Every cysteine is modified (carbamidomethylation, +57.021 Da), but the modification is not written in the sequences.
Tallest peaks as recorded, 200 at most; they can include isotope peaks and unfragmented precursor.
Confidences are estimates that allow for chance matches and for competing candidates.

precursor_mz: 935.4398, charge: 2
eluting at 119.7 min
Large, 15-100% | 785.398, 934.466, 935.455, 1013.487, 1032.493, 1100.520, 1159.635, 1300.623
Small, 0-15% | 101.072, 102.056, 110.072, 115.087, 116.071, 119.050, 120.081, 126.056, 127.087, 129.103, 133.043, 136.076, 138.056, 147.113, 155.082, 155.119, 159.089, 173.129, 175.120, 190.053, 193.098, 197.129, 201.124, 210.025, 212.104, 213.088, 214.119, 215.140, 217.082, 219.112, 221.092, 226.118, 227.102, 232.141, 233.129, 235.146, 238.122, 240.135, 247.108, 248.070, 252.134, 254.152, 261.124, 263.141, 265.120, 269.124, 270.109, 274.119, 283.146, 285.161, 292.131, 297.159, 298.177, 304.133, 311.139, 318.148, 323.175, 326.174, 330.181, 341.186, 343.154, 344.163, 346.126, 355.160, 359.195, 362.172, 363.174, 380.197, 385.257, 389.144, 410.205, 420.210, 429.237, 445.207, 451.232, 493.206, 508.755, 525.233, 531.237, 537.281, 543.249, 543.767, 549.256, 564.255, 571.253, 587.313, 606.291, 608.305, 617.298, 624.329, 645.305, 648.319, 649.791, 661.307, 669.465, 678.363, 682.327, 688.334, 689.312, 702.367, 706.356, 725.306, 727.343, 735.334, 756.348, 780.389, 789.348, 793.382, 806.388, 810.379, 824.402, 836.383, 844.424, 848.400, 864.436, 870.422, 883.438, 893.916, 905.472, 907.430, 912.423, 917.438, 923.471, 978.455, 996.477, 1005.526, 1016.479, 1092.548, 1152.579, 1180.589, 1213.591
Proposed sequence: FYVCSISTTYVESEGK
Est. probability: 99%
Modified residues: only the fixed ones
Molecular formula: C83H124N18O29S
Share of listed intensity explained: 18%
Annotated peaks:
102.056 immonium E
120.081 immonium F
129.103 y1-H2O
133.043 immonium C(cam)
136.076 immonium Y
147.113 y1
283.146 a2
311.139 b2
346.126 int ESE
410.205 b3
420.210 y4
531.237 y5-H2O
549.256 y5
648.319 y6
793.382 y7-H2O
912.423 y8
1013.487 y9
1100.520 y10
1213.591 y11
1300.623 y12

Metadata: Species in the dataset: Homo sapiens and Toxoplasma gondii RH. Proteins were proteolysed with trypsin. Instrument used: Q Exactive HF.